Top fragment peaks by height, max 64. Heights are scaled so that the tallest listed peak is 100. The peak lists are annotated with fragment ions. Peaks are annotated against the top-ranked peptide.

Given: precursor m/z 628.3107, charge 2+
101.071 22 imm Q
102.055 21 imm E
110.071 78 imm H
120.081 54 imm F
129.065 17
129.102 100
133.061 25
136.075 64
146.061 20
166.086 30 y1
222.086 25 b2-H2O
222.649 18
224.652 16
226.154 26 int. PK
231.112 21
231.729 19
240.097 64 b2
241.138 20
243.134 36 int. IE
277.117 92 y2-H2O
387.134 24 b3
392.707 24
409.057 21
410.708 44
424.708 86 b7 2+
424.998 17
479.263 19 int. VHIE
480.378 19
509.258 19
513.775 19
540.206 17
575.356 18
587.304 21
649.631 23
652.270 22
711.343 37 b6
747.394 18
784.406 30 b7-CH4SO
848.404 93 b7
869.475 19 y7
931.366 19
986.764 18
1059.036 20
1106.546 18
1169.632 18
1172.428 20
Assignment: [-17.0265]-QQM[+15.9949]PKVHIEF, 0.99
Modified residues: cyclisation to pyroglutamate on the N-terminus and oxidation on M3 | Chemical formula: C57H86N14O16S | Monoisotopic mass: 1254.6067 Da | Precursor error: +0.1 ppm | Bond coverage: 5 of 9 | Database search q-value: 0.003 | Protein: Vigilin (HDLBP, Q00341) | Organism: Homo sapiens | Observed mass: 1254.607 Da | Order taken from the database: Q1-Q2, P4-V6, I8-E9

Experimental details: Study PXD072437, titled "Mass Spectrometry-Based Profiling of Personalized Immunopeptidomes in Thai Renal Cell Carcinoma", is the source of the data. Sample species: Homo sapiens. Sample details: material: kidney tumour tissue; clinical group: renal cell carcinoma; extract: HLA class I immunopeptides (W6/32 immunoprecipitation); fraction: 6. Was there a digestion step? No, the peptides were measured without protease treatment. The mass spectrometer was Q Exactive HF.